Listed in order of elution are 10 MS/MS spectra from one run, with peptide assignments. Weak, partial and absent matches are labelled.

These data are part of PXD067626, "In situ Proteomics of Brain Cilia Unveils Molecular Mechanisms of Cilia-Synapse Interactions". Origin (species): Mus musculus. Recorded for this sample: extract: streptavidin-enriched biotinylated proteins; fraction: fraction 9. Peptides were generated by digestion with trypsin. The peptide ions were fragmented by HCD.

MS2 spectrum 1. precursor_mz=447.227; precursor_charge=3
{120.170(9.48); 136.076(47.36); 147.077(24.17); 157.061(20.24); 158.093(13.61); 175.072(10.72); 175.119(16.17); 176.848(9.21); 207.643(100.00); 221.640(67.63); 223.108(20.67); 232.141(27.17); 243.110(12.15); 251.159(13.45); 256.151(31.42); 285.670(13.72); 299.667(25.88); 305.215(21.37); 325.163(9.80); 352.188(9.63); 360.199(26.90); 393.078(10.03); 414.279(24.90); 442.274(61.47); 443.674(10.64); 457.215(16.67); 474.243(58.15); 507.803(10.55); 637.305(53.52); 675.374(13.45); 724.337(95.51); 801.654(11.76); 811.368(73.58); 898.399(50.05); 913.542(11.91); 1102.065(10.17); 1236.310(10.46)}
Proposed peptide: [TMTpro]-HSSSYNQGR
Probability correct: 0.99
Chemical formula: C49[13C]7H87N17[15N]2O19 | Bond coverage: 8 of 8 | Species: Mus musculus
Identified fragments: {"175.119": "y1", "232.141": "y2", "360.199": "y3", "474.243": "y4", "637.305": "y5", "724.337": "y6", "811.368": "y7", "898.399": "y8", "442.274": "b1", "221.640": "b1^2+", "352.188": "b4^2+", "158.093": "y1-17", "457.215": "y4-17", "256.151": "b2-18^2+", "299.667": "b3-18^2+", "414.279": "a1", "147.077": "internal SS-28", "157.061": "internal SS-18", "175.072": "internal SS", "243.110": "internal NQ", "136.076": "imm(Y)", "305.215": "intact tag"}

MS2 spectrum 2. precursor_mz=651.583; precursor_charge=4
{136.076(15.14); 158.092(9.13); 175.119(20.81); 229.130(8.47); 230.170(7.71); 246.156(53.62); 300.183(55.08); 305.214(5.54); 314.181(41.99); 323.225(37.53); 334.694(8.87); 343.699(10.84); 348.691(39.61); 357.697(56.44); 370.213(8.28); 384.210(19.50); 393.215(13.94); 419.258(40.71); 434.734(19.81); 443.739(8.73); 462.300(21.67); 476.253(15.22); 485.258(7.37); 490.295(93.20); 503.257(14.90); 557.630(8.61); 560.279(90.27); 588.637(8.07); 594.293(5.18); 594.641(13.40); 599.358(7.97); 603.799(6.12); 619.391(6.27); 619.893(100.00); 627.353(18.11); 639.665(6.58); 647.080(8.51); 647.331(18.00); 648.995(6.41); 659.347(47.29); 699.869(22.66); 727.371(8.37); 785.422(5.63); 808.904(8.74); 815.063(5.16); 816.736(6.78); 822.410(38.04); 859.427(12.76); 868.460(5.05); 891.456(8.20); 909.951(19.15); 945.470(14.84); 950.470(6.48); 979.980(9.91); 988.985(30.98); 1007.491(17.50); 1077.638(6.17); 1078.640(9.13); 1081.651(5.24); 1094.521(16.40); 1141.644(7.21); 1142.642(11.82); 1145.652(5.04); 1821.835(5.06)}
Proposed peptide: unknown

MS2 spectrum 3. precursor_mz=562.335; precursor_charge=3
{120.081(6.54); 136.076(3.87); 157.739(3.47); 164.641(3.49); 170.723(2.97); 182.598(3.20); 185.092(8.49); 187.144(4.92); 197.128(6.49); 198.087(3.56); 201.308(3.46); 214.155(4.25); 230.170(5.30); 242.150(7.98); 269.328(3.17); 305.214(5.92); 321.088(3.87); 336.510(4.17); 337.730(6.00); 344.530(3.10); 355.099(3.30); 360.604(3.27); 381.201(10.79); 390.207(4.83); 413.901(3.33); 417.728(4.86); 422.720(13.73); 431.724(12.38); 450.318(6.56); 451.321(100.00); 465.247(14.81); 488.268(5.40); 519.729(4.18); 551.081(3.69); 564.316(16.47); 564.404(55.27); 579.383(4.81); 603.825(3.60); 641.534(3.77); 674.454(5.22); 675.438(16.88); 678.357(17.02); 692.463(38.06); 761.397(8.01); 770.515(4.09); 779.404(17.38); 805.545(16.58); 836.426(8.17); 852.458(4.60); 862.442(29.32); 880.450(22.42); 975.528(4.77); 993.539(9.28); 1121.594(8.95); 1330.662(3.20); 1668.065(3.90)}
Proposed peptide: [TMTpro]-C[Carbamidomethyl]VNTTLQIK[TMTpro]
Probability correct: 0.99
Chemical formula: C61[13C]14H131N15[15N]4O21S | Bond coverage: 8 of 8 | Species: Mus musculus
Identified fragments: {"451.321": "y1", "564.404": "y2", "692.463": "y3", "805.545": "y4", "465.247": "b1", "564.316": "b2", "678.357": "b3", "779.404": "b4", "880.450": "b5", "993.539": "b6", "1121.594": "b7", "674.454": "y3-18", "675.438": "y3-17", "761.397": "b4-18", "862.442": "b5-18", "975.528": "b6-18", "852.458": "a5", "214.155": "internal LQ-28", "242.150": "internal LQ", "305.214": "intact tag"}

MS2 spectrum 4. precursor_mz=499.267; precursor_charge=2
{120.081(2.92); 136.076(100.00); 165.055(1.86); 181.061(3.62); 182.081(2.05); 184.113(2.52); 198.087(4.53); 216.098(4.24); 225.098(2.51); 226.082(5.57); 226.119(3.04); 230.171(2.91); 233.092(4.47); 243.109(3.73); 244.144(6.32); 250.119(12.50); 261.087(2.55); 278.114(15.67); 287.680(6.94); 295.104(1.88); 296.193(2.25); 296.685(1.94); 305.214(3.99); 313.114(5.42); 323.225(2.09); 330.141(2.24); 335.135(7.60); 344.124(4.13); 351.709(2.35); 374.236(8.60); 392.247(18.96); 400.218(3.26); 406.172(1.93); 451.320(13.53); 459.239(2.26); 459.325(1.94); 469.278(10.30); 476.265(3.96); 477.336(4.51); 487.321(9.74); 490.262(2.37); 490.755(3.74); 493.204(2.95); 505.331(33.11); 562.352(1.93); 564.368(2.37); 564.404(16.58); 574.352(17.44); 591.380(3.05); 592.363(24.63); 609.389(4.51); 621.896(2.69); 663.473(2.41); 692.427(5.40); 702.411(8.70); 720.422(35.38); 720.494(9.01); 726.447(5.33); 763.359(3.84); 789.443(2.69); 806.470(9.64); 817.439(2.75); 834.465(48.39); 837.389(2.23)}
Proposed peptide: no confident match

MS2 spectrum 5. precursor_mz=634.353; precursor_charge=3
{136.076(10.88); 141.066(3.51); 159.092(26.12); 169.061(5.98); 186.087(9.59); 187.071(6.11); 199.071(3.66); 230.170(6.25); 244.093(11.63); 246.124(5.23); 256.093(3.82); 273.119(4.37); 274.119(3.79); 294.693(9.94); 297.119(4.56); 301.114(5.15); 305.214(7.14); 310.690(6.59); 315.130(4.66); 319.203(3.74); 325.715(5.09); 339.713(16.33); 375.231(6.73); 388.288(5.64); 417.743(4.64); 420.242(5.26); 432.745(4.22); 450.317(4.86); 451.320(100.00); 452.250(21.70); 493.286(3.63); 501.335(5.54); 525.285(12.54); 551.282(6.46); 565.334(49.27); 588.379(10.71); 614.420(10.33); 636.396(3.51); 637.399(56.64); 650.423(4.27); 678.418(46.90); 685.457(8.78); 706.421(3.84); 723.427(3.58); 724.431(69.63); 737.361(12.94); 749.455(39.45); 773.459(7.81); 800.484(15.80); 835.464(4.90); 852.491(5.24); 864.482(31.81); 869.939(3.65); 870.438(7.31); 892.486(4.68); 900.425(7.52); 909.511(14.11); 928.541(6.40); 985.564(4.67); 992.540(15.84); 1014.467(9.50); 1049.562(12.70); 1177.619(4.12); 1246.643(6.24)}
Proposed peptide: [TMTpro]-M[Oxidation]LLADQGQSWK[TMTpro]
Probability correct: 0.99
Chemical formula: C72[13C]14H139N17[15N]4O24S | Bond coverage: 10 of 10
Identified fragments: {"451.320": "y1", "637.399": "y2", "319.203": "y2^2+", "724.431": "y3", "852.491": "y4", "909.511": "y5", "452.250": "b1", "565.334": "b2", "678.418": "b3", "749.455": "b4", "864.482": "b5", "992.540": "b6", "1049.562": "b7", "1177.619": "b8", "310.690": "y2-17^2+", "706.421": "y3-18", "835.464": "y4-17", "417.743": "y4-18^2+", "892.486": "y5-17", "501.335": "b2-64", "614.420": "b3-64", "685.457": "b4-64", "800.484": "b5-64", "928.541": "b6-64", "985.564": "b7-64", "1246.643": "b9-18", "650.423": "a3", "186.087": "internal QG", "187.071": "internal AD", "244.093": "internal DQ", "246.124": "internal SW-28", "273.119": "internal GQS", "274.119": "internal SW", "301.114": "internal DQG", "315.130": "internal ADQ", "159.092": "imm(W)", "305.214": "intact tag"}
Likely co-fragmented peptide: [TMTpro]-DMWYNLGQHK[TMTpro]/3 at m/z 634.01, with b2 551.282, y2 588.379, b3 737.361, y4 773.459, b4 900.425, b5 1014.467

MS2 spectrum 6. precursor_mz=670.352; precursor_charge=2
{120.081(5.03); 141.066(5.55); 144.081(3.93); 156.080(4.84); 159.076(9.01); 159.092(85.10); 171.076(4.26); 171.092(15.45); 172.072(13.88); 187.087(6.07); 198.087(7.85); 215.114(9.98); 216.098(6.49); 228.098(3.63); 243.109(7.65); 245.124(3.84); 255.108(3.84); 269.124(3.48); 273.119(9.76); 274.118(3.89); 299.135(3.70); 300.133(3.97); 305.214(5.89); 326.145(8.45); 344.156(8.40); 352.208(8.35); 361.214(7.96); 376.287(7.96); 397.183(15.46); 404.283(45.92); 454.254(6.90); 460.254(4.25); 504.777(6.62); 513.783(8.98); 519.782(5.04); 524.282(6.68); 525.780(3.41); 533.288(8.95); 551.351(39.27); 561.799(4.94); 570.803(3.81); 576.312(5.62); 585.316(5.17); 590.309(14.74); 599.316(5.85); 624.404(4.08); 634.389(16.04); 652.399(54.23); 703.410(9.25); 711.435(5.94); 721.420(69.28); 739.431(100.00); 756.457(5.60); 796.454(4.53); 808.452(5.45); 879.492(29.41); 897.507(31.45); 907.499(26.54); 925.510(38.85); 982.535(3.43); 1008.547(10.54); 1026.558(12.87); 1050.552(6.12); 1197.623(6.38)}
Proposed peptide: unknown

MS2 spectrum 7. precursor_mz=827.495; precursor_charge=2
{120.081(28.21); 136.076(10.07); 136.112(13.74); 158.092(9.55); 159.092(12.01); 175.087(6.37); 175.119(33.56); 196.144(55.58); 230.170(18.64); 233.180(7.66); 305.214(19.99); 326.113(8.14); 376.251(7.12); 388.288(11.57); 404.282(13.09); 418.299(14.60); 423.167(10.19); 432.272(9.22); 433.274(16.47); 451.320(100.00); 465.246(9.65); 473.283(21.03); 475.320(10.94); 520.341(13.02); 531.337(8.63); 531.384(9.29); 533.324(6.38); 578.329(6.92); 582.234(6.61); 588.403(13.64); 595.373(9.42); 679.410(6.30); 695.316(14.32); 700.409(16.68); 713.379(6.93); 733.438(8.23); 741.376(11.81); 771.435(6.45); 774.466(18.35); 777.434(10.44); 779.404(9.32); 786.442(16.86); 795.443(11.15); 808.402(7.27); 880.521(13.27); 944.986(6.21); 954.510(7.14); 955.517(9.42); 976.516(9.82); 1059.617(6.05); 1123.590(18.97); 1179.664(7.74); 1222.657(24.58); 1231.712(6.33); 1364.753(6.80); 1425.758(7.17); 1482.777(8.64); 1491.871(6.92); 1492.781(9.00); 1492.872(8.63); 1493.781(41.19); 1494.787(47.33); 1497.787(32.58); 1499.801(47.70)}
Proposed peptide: [TMTpro]-AVLADWVSGK[TMTpro]
Probability correct: 0.65
Identified fragments: {"451.320": "y1", "595.373": "y3", "880.521": "y5", "1179.664": "y8", "376.251": "b1", "475.320": "b2", "588.403": "b3", "774.466": "b5", "1059.617": "b7", "159.092": "imm(W)", "305.214": "intact tag"}

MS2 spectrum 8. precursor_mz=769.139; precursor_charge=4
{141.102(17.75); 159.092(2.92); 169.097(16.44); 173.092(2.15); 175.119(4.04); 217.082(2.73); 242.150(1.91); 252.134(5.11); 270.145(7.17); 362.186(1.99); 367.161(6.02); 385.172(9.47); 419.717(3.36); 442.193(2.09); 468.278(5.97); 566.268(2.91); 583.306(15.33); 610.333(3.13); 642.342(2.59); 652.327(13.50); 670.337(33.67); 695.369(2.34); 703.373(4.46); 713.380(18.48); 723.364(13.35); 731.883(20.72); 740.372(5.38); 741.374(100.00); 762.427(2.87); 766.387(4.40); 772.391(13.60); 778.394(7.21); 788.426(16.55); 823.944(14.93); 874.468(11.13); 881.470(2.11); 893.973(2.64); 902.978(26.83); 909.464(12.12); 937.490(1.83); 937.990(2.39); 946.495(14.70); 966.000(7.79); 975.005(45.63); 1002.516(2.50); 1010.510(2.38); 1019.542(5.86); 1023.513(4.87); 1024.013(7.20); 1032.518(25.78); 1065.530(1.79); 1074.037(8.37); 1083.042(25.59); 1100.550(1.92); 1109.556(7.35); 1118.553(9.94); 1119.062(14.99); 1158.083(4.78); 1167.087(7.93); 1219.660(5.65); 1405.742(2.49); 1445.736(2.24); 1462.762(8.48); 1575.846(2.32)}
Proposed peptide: not identified

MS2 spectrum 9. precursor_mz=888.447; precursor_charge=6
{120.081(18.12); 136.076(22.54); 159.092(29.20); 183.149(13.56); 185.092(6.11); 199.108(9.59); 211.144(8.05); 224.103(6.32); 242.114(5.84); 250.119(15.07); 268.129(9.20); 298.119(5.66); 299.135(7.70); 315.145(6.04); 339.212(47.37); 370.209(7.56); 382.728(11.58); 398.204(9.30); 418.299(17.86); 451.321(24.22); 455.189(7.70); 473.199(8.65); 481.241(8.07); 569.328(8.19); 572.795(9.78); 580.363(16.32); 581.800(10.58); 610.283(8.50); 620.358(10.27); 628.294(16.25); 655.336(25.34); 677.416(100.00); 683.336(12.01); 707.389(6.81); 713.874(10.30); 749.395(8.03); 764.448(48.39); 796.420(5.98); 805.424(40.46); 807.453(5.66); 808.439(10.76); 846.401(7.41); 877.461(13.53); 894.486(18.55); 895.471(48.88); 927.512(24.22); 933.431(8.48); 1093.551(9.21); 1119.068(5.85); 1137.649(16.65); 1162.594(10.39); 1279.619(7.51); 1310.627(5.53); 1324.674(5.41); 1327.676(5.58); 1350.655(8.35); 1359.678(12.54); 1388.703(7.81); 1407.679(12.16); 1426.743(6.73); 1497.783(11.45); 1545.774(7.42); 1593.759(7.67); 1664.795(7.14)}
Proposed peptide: unidentified

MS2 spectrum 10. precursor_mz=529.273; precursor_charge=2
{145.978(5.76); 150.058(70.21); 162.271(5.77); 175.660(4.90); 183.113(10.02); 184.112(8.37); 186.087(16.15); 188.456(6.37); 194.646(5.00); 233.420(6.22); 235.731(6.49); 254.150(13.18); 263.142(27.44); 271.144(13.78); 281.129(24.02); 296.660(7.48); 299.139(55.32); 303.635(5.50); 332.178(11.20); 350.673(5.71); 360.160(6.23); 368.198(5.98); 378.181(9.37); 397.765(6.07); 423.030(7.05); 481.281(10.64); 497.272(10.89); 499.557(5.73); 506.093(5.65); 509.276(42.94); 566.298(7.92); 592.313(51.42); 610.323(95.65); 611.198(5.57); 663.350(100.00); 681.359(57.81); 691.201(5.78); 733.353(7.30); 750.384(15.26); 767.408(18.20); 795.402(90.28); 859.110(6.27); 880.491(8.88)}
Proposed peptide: no reliable match